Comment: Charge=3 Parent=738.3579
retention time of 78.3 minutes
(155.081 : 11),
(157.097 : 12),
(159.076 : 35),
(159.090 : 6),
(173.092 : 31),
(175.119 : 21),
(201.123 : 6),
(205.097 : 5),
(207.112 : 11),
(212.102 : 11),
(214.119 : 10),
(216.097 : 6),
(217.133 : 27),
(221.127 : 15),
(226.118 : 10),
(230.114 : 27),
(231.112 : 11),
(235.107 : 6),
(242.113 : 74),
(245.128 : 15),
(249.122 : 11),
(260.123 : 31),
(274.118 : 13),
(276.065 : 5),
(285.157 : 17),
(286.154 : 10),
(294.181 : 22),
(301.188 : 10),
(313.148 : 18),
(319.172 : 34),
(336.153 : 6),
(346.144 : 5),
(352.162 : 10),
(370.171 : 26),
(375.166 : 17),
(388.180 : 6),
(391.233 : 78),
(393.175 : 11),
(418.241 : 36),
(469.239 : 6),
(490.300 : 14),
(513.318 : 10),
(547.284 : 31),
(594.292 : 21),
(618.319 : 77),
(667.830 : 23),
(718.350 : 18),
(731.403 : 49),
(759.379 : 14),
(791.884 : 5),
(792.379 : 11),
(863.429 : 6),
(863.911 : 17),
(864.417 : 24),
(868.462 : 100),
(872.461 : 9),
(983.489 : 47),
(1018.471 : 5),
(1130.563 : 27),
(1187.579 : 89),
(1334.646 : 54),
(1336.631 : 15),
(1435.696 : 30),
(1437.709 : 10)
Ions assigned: 175.119 y1, 319.172 y3, 418.241 y4, 547.284 y5, 618.319 y6, 731.403 y7, 868.462 y8, 983.489 y9, 1130.563 y10, 1187.579 y11, 594.292 y11²⁺, 1334.646 y12, 667.830 y12²⁺, 1435.696 y13, 718.350 y13²⁺, 791.884 y14²⁺, 863.911 y16²⁺, 159.076 b2, 260.123 b3, 388.180 b5, 242.113 b3-H2O, 313.148 b4-H2O, 370.171 b5-H2O, 469.239 b6-H2O, 155.081 internal AT-H2O, 157.097 internal GV, 173.092 internal AT, 205.097 internal FG, 207.112 internal SF-CO, 212.102 internal TAG-H2O, 214.119 internal GVG, 221.127 internal FT-CO, 230.114 internal TAG, 231.112 internal FT-H2O, 235.107 internal SF, 249.122 internal FT, 285.157 internal AGVG, 336.153 internal SFT, 393.175 internal GSFT, 864.417 y16²⁺+i
Interpretation: SATAGVGSFTFGFDHLAEVSGR
Estimated confidence: high, 99%
Next best: -
PTMs: none
Chemical formula: C98H145N27O32
Calculated mass: 2212.0549 Da
Precursor mass error: -1.4 ppm
Share of listed intensity explained: 77%
Bonds covered: 17 of 21
Precursor neutral mass: 2212.052 Da

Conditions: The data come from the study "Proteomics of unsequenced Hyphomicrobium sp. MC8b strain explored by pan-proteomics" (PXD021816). Sample organism: Hyphomicrobium sp. MC8b. Sample details: strain: MC8b; material: cells; medium: mineral minimal medium; time: exponential phase; genome: PRJEB40967. Cleaved with trypsin. The measurements were made on Q Exactive HF.